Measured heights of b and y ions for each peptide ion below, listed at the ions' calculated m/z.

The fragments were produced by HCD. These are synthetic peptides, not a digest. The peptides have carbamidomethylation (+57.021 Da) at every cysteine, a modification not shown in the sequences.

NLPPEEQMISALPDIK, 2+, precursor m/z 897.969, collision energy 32
ion 147.113: 10 = y1
ion 228.134: 7 = b2
ion 260.197: 26 = y2
ion 325.187: 7 = b3
ion 375.224: 2 = y3
ion 472.277: 39 = y4
ion 585.361: 5 = y5
ion 656.398: 2 = y6
ion 735.879: 10 = y13^2
ion 743.430: 8 = y7
ion 784.405: 100 = y14^2
ion 856.514: 4 = y8
ion 987.554: 3 = y9
ion 1115.613: 2 = y10
ion 1244.656: 3 = y11
ion 1373.698: 3 = y12
ion 1470.751: 8 = y13
ion 1567.804: 8 = y14

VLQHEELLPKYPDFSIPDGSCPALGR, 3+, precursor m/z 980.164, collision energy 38
ion 175.119: 9 = y1
ion 213.160: 4 = b2
ion 232.140: 4 = y2
ion 341.218: 5 = b3
ion 345.224: 3 = y3
ion 416.262: 2 = y4
ion 478.277: 11 = b4
ion 513.314: 22 = y5
ion 515.243: 7 = y10^2
ion 607.320: 20 = b5
ion 673.345: 6 = y6
ion 675.874: 2 = b11^2
ion 736.362: 38 = b6
ion 760.377: 5 = y7
ion 817.398: 86 = y8
ion 849.446: 44 = b7
ion 855.448: 1 = b14^2
ion 932.425: 15 = y9
ion 962.531: 28 = b8
ion 1029.478: 100 = y10
ion 1142.562: 5 = y11
ion 1229.594: 8 = y12
ion 1376.663: 9 = y13
ion 1491.690: 2 = y14
ion 1588.742: 13 = y15
ion 1751.806: 1 = y16

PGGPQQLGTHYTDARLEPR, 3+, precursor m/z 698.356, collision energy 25
ion 155.081: 5 = b2
ion 175.119: 5 = y1
ion 212.103: 8 = b3
ion 272.172: 92 = y2
ion 371.222: 63 = y6^2
ion 437.214: 8 = b5
ion 479.259: 4 = y8^2
ion 560.791: 4 = y9^2
ion 565.273: 9 = b6
ion 629.320: 5 = y10^2
ion 678.357: 15 = b7
ion 679.844: 4 = y11^2
ion 708.355: 53 = y12^2
ion 764.897: 32 = y13^2
ion 790.384: 4 = b15^2
ion 828.926: 22 = y14^2
ion 892.956: 8 = y15^2
ion 911.448: 100 = b17^2
ion 941.482: 12 = y16^2
ion 969.993: 7 = y17^2
ion 973.485: 3 = b10
ion 998.503: 21 = y18^2
ion 1352.623: 20 = b13

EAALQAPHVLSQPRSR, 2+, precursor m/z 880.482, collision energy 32
ion 175.119: 24 = y1
ion 201.087: 11 = b2
ion 262.151: 10 = y2
ion 272.124: 47 = b3
ion 385.208: 13 = b4
ion 513.267: 17 = b5
ion 515.305: 13 = y4
ion 584.304: 22 = b6
ion 588.833: 100 = y10^2
ion 624.352: 44 = y11^2
ion 688.381: 24 = y12^2
ion 730.395: 12 = y6
ion 744.923: 14 = y13^2
ion 780.442: 22 = y14^2
ion 815.960: 73 = y15^2
ion 818.416: 25 = b8
ion 843.480: 15 = y7
ion 917.484: 12 = b9
ion 942.548: 14 = y8
ion 1176.660: 65 = y10
ion 1247.697: 19 = y11

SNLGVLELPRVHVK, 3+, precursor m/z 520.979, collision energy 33
ion 147.113: 14 = y1
ion 202.082: 83 = b2
ion 246.181: 11 = y2
ion 315.166: 8 = b3
ion 368.235: 3 = y6^2
ion 372.188: 4 = b4
ion 383.240: 3 = y3
ion 424.777: 10 = y7^2
ion 471.256: 1 = b5
ion 489.298: 12 = y8^2
ion 545.840: 73 = y9^2
ion 595.374: 27 = y10^2
ion 623.885: 100 = y11^2
ion 658.378: 1 = b12^2
ion 680.427: 39 = y12^2
ion 735.462: 22 = y6
ion 848.547: 8 = y7
ion 977.589: 10 = y8
ion 1090.673: 5 = y9

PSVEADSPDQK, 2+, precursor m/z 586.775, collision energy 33
ion 147.113: 22 = y1
ion 185.092: 100 = b2
ion 275.171: 44 = y2
ion 284.160: 30 = b3
ion 390.198: 4 = y3
ion 413.203: 36 = b4
ion 484.240: 11 = b5
ion 487.251: 60 = y4
ion 494.733: 3 = y9^2
ion 574.283: 72 = y5
ion 599.267: 24 = b6
ion 686.299: 10 = b7
ion 689.310: 39 = y6
ion 760.347: 68 = y7
ion 889.390: 93 = y8
ion 898.379: 20 = b9
ion 988.458: 65 = y9
ion 1075.490: 87 = y10

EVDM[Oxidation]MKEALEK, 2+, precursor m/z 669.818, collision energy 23
ion 147.113: 24 = y1
ion 276.155: 18 = y2
ion 344.145: 20 = b3
ion 460.277: 14 = y4
ion 498.249: 51 = y8^2
ion 555.762: 100 = y9^2
ion 589.319: 21 = y5
ion 605.296: 51 = y10^2
ion 995.490: 17 = y8
ion 1063.480: 19 = b9
ion 1110.517: 53 = y9

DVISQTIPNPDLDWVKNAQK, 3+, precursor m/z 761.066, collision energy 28
ion 147.113: 3 = y1
ion 215.103: 35 = b2
ion 275.171: 2 = y2
ion 328.187: 15 = b3
ion 346.208: 2 = y3
ion 415.219: 7 = b4
ion 460.251: 2 = y4
ion 494.764: 1 = y8^2
ion 543.277: 2 = b5
ion 551.306: 1 = y9^2
ion 588.346: 5 = y5
ion 644.325: 4 = b6
ion 657.346: 18 = y11^2
ion 687.415: 2 = y6
ion 714.367: 5 = y12^2
ion 757.409: 1 = b7
ion 762.894: 100 = y13^2
ion 819.436: 17 = y14^2
ion 869.960: 11 = y15^2
ion 873.494: 5 = y7
ion 933.989: 4 = y16^2
ion 968.494: 6 = b17^2
ion 968.505: 6 = b9
ion 977.505: 19 = y17^2
ion 988.521: 2 = y8
ion 1034.047: 3 = y18^2
ion 1065.557: 1 = b10
ion 1101.605: 3 = y9
ion 1313.685: 9 = y11
ion 1427.728: 2 = y12
ion 1524.781: 13 = y13